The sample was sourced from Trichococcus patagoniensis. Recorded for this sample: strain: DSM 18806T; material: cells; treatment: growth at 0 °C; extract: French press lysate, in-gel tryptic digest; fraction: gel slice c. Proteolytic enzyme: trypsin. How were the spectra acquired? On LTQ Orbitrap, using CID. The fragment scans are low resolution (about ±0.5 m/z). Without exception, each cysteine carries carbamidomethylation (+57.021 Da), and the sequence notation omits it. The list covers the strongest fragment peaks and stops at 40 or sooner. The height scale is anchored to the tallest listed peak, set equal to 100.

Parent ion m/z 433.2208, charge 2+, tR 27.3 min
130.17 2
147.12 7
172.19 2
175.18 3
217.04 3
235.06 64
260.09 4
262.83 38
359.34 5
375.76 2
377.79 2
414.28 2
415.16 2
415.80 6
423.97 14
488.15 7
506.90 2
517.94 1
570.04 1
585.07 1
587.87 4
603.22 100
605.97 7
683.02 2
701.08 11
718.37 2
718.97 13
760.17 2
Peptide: DFDEVLK
Confidence: 99%
Other contenders: none found
Molecular formula: C39H60N8O14
Theoretical neutral mass: 864.4229 Da
Error: +4.8 ppm
Intensity explained: 88%
Cleavages seen: 4 of 6
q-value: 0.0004
Protein match: Large ribosomal subunit protein bL25 (rplY, A0A2T5IE17)
Protein positions: 45-51
Organism: Trichococcus patagoniensis
Marked peaks:
m/z 147.12: y1
m/z 235.06: a2
m/z 260.09: y2
m/z 262.83: b2
m/z 377.79: b3
m/z 423.97: precursor-H2O^2+
m/z 488.15: y4
m/z 587.87: b5-H2O
m/z 603.22: y5
m/z 605.97: b5
m/z 701.08: b6-H2O
m/z 718.97: b6